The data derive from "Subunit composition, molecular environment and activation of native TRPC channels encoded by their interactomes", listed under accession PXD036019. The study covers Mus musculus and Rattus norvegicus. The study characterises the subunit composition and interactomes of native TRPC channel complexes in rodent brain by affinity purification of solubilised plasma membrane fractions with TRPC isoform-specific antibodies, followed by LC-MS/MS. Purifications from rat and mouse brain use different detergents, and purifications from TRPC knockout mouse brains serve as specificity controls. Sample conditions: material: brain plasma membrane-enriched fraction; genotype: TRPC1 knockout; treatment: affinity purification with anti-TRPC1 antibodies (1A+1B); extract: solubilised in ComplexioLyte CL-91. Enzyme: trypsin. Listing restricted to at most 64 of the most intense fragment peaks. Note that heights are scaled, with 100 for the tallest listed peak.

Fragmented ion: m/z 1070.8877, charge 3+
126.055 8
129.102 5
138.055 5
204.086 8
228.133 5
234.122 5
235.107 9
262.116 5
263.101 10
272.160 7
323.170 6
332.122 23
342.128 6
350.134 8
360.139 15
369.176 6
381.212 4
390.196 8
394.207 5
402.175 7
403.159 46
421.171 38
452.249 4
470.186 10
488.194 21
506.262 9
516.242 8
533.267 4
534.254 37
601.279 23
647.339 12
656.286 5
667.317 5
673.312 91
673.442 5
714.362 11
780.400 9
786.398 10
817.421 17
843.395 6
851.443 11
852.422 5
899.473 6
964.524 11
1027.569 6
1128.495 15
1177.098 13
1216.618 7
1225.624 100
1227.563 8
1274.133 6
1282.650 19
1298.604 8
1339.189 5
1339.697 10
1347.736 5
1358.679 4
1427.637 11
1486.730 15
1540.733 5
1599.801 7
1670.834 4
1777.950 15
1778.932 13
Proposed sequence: N(deam)FSAIINPPQAC(cam)ILAIGASEDKLIPADNEK
P(correct): 95%
Next best: none in contention
Mods: deamidation on N1 and carbamidomethylation on C12
Bonds covered: 16 of 29
Neutral mass: 3209.641 Da
Stretches of unproven order: N1-F2, P9-L14, G17-A18, S19-D21, P25-D27, N28-K30
Explained peaks: y1-H2O 129.102, internal-IN 228.133, a2 235.107, b2 263.101, internal-SAI 272.160, internal-PPQ 323.170, b3-H2O 332.122, b3 350.134, y3 390.196, internal-PPQA 394.207, b4-H2O 403.159, b4 421.171, y4-NH3 488.194, a5 506.262, b5-H2O 516.242, b5 534.254, b6 647.339, y6-NH3 656.286, internal-PPQAC(cam)I 667.317, y6 673.312, y7 786.398, y8 899.473, y9 1027.569, y22++ 1177.098, y23-H2O++ 1216.618, y23++ 1225.624, y24-NH3++ 1274.133, y24++ 1282.650, y25++ 1339.189, y25++ iso1 1339.697, y12 1358.679, y14 1486.730, y15 1599.801, y16 1670.834